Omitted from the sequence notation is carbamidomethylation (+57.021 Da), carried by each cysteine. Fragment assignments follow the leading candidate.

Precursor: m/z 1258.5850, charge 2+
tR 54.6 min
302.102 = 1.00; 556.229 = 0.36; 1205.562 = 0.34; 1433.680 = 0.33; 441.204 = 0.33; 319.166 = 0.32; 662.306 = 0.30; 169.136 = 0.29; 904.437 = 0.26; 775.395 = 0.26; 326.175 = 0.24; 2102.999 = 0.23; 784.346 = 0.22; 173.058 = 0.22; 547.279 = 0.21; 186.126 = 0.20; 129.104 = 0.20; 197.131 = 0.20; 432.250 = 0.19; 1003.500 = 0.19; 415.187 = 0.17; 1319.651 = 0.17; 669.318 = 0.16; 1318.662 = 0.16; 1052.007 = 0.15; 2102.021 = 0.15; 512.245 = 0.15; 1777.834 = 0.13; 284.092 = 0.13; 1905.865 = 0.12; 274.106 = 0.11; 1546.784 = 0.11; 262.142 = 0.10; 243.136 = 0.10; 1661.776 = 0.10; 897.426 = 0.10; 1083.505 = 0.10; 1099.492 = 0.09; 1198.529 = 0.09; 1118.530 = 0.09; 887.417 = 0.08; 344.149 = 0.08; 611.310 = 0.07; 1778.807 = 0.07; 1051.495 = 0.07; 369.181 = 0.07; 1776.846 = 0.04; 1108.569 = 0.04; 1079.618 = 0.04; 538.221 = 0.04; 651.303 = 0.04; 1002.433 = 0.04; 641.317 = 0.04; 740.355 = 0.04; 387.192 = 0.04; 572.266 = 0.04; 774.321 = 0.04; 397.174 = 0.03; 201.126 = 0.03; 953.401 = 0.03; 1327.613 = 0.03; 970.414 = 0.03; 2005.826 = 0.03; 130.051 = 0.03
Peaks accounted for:
- 302.102: b3
- 556.229: int. PVEDD
- 1205.562: y11
- 1433.680: y13
- 441.204: int. PVED
- 319.166: y3
- 662.306: y6
- 169.136: int. PV-28
- 904.437: y8
- 775.395: y7
- 326.175: int. PVE
- 173.058: b2
- 547.279: y5
- 186.126: int. GK
- 197.131: int. PV
- 432.250: y4
- 1003.500: y9
- 415.187: b4
- 669.318: int. PVEDDI
- 1318.662: y12
- 2102.021: y19
- 512.245: b5
- 284.092: b3-18
- 1905.865: y17
- 274.106: a3
- 1546.784: y14
- 262.142: y2
- 243.136: int. EL
- 1661.776: y15
- 1083.505: b10
- 1198.529: b11
- 1118.530: y10
- 887.417: y8-17
- 344.149: int. VED
- 611.310: b6
- 1051.495: y19(2+)
- 1776.846: y16
- 740.355: b7
- 387.192: a4
- 397.174: b4-18
- 201.126: int. LS
- 970.414: b9
Assignment: DGELPVEDDIDLSDVELDDLGKD
P(correct): 99%
Also possible: none
Mods: none; Backbone bonds with an ion: 20 of 22; From protein: Protein disulfide-isomerase A6 (PDIA6, Q15084); Location: 416-438; Taxon: Homo sapiens; Residues the ladder does not order: D1-G2, K22-D23

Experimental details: The sample was taken from Homo sapiens. Precursor fragmentation: HCD.